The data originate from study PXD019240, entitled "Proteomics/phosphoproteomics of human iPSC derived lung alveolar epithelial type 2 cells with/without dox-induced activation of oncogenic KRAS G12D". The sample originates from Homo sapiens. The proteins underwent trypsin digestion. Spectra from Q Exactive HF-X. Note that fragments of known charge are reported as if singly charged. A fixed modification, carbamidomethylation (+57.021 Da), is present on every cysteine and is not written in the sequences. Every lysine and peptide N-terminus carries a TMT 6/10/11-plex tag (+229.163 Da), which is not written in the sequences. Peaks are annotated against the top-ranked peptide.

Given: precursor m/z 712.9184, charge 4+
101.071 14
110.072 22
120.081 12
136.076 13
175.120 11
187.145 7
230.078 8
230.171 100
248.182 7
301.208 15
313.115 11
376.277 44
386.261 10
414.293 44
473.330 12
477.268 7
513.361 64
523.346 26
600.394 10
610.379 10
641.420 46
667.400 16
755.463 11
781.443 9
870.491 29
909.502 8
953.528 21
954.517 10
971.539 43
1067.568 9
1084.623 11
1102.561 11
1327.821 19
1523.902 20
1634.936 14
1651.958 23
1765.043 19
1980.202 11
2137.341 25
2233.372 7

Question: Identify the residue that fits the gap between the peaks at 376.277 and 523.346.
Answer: A residue mass of 147.068, that of phenylalanine (F), matches the observed gap of 147.069.

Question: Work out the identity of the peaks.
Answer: 376.277 y1 +K | 523.346 y2 +F | 610.379 y3 +S | 667.400 y4 +G | 781.443 y5 +N | 909.502 y7 +GA | 1067.568 y9 +GT | 1523.902 y11 +VK | 1651.958 y12 +Q | 1765.043 y13 +L | 301.208 b1 +A | 414.293 b2 +L | 513.361 b3 +V | 641.420 b4 +Q | 755.463 b5 +N | 870.491 b6 +D | 971.539 b7 +T | 1084.623 b8 +L | 1634.936 y12-NH3 | 953.528 b7-H2O | 954.517 b7-NH3 | 230.078 int ND | 101.071 imm(Q) | 120.081 imm(F) | 230.171 whole tag

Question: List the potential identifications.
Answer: {"ALVQNDTLLQVKGTGANGSFK": 0.99}